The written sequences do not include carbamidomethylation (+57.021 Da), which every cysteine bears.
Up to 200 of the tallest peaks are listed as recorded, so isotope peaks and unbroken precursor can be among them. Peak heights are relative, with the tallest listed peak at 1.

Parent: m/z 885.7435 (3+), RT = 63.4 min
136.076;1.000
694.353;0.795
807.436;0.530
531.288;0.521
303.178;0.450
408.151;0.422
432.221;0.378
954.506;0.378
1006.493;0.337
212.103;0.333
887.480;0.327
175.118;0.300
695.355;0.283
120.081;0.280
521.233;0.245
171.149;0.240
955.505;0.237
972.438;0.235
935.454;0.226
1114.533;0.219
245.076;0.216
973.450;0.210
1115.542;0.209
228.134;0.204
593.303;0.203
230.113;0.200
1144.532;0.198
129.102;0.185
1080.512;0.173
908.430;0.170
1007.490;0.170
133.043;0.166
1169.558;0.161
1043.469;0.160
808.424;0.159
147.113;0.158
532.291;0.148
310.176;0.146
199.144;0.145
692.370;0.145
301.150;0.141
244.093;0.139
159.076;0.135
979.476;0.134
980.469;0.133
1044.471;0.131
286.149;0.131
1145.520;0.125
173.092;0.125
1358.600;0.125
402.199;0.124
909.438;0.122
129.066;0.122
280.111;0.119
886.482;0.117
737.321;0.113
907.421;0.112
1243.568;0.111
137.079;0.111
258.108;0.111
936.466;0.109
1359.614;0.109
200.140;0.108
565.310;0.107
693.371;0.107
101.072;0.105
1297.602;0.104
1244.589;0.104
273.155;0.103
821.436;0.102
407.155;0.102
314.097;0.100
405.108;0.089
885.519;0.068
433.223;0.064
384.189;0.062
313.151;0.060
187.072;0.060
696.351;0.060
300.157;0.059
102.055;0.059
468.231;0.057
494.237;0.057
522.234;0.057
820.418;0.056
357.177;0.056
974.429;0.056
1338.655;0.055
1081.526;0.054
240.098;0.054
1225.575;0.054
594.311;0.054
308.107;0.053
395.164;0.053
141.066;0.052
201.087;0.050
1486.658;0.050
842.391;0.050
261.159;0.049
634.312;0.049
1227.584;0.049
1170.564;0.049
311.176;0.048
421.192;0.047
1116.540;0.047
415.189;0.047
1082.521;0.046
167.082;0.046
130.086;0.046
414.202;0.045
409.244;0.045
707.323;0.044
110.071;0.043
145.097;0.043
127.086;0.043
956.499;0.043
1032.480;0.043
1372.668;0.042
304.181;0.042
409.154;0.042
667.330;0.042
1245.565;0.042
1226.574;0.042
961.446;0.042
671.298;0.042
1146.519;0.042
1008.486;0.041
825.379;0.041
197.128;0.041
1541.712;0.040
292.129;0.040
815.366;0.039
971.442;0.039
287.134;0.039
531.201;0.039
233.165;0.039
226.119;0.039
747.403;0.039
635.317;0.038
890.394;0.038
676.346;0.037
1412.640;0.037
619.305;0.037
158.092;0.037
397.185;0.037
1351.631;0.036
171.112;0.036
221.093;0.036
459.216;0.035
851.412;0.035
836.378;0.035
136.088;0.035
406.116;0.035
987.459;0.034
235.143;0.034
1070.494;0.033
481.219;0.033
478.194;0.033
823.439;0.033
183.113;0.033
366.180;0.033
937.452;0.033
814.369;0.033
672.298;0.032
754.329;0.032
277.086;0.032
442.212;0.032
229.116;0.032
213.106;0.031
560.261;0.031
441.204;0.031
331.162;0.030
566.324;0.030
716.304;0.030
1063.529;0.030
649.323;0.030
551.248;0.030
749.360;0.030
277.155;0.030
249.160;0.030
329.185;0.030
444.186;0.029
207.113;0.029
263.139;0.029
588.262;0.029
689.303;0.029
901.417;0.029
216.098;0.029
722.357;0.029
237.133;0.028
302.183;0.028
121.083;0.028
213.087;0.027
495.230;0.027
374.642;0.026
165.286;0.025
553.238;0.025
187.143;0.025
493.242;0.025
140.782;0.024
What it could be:
#1 VVEQHVQDAYGADECFLYVEQR - 0.99
Calculated mass: 2654.2071 Da
Mass error: +0.6 ppm
Intensity explained: 62%
Backbone bonds with an ion: 17 of 21
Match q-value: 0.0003
Protein's organism: Phaeodactylum tricornutum
Precursor neutral mass: 2654.209 Da
Order taken from the database: E3-H5, G11-A12
Ion assignments:
* 101.072 = imm Q
* 102.055 = imm E
* 110.071 = imm H
* 120.081 = imm F
* 121.083 = imm F 13C
* 129.066 = internal GA
* 133.043 = imm C(cam)
* 136.076 = imm Y
* 137.079 = imm Y 13C
* 158.092 = y1-NH3
* 159.076 = internal DA-CO
* 171.149 = a2
* 175.118 = y1
* 187.072 = internal DA
* 199.144 = b2
* 200.140 = internal VQ-CO
* 216.098 = internal QD-CO
* 221.093 = internal YG
* 228.134 = internal VQ
* 229.116 = internal VE
* 230.113 = internal EQ-CO
* 233.165 = internal FL-CO
* 235.143 = internal YV-CO
* 237.133 = internal HV
* 240.098 = internal EQ-H2O
* 244.093 = internal QD
* 245.076 = internal DE
* 249.160 = internal LY-CO
* 258.108 = internal EQ
* 261.159 = internal FL
* 263.139 = internal YV
* 277.155 = internal LY
* 280.111 = internal CF-CO
* 286.149 = y2-NH3
* 292.129 = internal AYG
* 303.178 = y2
* 304.181 = y2 13C
* 308.107 = internal CF
* 310.176 = b3-H2O
* 311.176 = b3-H2O 13C
* 357.177 = internal VEQ
* 395.164 = internal EQH
* 402.199 = b7-NH3++
* 405.108 = internal DEC
* 407.155 = internal DAYG
* 414.202 = y3-H2O
* 415.189 = y3-NH3
* 421.192 = internal CFL
* 432.221 = y3
* 433.223 = y3 13C
* 468.231 = b8++
* 478.194 = internal QDAY
* 494.237 = internal VEQH
* 495.230 = b9-NH3++
* 531.288 = y4
* 532.291 = y4 13C
* 565.310 = a5
* 593.303 = b5
* 594.311 = b5 13C
* 671.298 = y10-NH3++
* 676.346 = y5-H2O
* 692.370 = b6
* 693.371 = b6 13C
* 694.353 = y5
* 695.355 = y5 13C
* 807.436 = y6
* 820.418 = b7
* 825.379 = y13++
* 935.454 = b8
* 936.466 = b8 13C
* 954.506 = y7
* 955.505 = y7 13C
* 972.438 = b17-H2O++
* 1006.493 = b9
* 1007.490 = b9 13C
* 1008.486 = b9 13C2
* 1114.533 = y8
* 1115.542 = y8 13C
* 1116.540 = y8 13C2
* 1169.558 = b10
* 1170.564 = b10 13C
* 1225.575 = y9-H2O
* 1226.574 = y9-H2O 13C
* 1227.584 = y9-H2O 13C2
* 1243.568 = y9
* 1297.602 = b12
* 1358.600 = y10
* 1359.614 = y10 13C
* 1412.640 = b13
* 1486.658 = y12

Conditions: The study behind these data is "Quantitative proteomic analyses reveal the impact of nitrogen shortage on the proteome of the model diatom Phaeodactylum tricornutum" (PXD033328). The sample derives from Phaeodactylum tricornutum. Sample details: strain: Pt1 CCMP2561; material: cells; time: 7 days. Digested with trypsin. Instrument: Q Exactive HF, HCD.